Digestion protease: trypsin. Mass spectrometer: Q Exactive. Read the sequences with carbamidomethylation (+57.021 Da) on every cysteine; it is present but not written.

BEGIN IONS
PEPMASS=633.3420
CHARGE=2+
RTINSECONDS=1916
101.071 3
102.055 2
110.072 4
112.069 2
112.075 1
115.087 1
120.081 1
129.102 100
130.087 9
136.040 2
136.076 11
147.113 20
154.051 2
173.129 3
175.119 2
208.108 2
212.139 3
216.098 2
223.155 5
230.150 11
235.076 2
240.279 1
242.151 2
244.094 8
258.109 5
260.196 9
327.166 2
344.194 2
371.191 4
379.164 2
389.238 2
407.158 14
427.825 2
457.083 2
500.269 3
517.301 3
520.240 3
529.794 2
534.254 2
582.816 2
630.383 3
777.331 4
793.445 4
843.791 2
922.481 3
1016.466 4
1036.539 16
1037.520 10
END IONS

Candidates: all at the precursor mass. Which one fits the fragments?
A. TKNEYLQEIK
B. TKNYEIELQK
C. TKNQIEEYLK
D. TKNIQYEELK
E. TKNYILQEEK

The peptide is TKNEYLQEIK (A). Ion types: b and y; matched: 11 for A, 8 for B, 7 for C, 8 for D and 6 for E.

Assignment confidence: 99%
Peak annotations: 101.071 [immonium Q], 102.055 [immonium E], 129.102 [y1-H2O], 130.087 [y1-NH3], 136.076 [immonium Y], 147.113 [y1], 212.139 [b2-H2O], 230.150 [b2], 260.196 [y2], 327.166 [b3-NH3], 344.194 [b3], 371.191 [internal LQE], 389.238 [y3], 407.158 [internal NEY], 500.269 [y4-NH3], 517.301 [y4], 520.240 [internal NEYL], 534.254 [internal EYLQ], 582.816 [y9++], 630.383 [y5], 793.445 [y6], 922.481 [y7], 1036.539 [y8]